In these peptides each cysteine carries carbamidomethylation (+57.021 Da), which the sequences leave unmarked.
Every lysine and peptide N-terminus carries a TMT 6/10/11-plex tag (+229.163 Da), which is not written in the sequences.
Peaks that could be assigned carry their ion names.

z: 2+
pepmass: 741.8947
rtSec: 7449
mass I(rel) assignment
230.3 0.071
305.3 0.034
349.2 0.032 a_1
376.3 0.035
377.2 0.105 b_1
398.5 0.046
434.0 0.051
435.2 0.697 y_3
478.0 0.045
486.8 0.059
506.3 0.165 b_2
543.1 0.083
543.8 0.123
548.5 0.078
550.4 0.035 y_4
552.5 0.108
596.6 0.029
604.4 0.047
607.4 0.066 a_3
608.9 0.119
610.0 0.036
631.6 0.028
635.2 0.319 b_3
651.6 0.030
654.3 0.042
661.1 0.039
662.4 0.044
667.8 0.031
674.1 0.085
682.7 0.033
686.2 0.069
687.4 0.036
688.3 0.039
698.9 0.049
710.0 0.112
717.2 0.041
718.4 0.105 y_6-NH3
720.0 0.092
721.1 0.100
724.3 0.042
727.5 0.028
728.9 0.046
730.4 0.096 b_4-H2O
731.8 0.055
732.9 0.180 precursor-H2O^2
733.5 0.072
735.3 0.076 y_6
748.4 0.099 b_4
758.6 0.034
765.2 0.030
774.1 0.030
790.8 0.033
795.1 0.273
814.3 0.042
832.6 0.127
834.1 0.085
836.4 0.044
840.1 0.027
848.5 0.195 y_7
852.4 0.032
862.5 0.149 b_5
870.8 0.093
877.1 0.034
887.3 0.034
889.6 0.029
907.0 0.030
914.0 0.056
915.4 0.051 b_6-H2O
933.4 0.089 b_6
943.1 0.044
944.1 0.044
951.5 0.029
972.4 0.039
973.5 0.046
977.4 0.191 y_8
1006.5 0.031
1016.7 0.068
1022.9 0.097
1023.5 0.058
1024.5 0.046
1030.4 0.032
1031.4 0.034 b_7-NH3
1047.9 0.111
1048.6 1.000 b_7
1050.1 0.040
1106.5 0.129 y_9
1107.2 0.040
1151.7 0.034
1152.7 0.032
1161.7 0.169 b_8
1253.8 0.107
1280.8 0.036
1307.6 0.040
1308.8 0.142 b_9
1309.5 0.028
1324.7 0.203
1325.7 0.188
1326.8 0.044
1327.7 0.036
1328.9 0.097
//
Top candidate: FEEINADLFR
ID confidence: toss-up, 50%
Close rivals: FEELNADLFR (toss-up, 50%)
Mass alone cannot separate the I and L versions.
Observed mass: 1481.775 Da

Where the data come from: Source species: Paratrimastix pyriformis. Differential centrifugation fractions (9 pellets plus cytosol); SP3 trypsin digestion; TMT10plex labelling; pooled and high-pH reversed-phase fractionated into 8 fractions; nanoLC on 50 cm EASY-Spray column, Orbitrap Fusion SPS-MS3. The sample: material: cells; tmt channels: differential centrifugation subcellular fractions (LOPIT). Protein cleavage by trypsin. Instrument: Orbitrap Fusion; fragmentation: CID. Expect fragment mass errors of up to 0.5 m/z.